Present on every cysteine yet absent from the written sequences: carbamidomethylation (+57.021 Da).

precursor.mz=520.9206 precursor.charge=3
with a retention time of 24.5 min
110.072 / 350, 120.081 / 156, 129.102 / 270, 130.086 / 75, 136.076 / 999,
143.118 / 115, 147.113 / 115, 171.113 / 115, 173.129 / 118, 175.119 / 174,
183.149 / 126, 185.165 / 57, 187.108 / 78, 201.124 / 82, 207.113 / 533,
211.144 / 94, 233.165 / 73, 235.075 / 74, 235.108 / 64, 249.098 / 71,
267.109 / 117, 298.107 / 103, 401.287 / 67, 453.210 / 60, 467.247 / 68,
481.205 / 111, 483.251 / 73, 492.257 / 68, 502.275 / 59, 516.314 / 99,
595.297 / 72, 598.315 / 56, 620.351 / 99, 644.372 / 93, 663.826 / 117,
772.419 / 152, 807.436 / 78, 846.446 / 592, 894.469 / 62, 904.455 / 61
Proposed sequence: AYDVEHPEAGVAFR
Certainty: strong
Also possible: none
PTMs: none
Calculated mass: 1559.7369 Da
Mass error: +2.0 ppm
Intensity explained: 63%
Backbone bonds with an ion: 5 of 13
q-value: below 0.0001
Source protein: Thioredoxin peroxidase (VSAL_I2441, B6EK71)
Species: Aliivibrio salmonicida
Fragment ions:
110.072 / 350 immonium H, 120.081 / 156 immonium F, 129.102 / 270 n/a, 130.086 / 75 n/a, 136.076 / 999 immonium Y,
143.118 / 115 int(VA-CO), 147.113 / 115 n/a, 171.113 / 115 int(VA), 173.129 / 118 n/a, 175.119 / 174 y1,
183.149 / 126 n/a, 185.165 / 57 n/a, 187.108 / 78 n/a, 201.124 / 82 n/a, 207.113 / 533 a2,
211.144 / 94 n/a, 233.165 / 73 n/a, 235.075 / 74 n/a, 235.108 / 64 b2, 249.098 / 71 int(EH-H2O),
267.109 / 117 int(EH), 298.107 / 103 n/a, 401.287 / 67 n/a, 453.210 / 60 n/a, 467.247 / 68 n/a,
481.205 / 111 int(DVEH), 483.251 / 73 y9-H2O^2+, 492.257 / 68 y9^2+, 502.275 / 59 n/a, 516.314 / 99 n/a,
595.297 / 72 n/a, 598.315 / 56 n/a, 620.351 / 99 y6, 644.372 / 93 n/a, 663.826 / 117 y12^2+,
772.419 / 152 n/a, 807.436 / 78 n/a, 846.446 / 592 y8, 894.469 / 62 n/a, 904.455 / 61 n/a

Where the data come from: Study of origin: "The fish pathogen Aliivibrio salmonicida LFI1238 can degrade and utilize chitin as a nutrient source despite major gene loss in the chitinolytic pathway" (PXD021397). Sample species: Aliivibrio salmonicida LFI1238. Conditions of this sample: strain: LFI1238; medium: minimal medium with 1% beta-chitin as sole carbon source; time: mid-exponential phase. Peptides were produced with trypsin as the protease. Instrument = Q Exactive; fragmentation = HCD.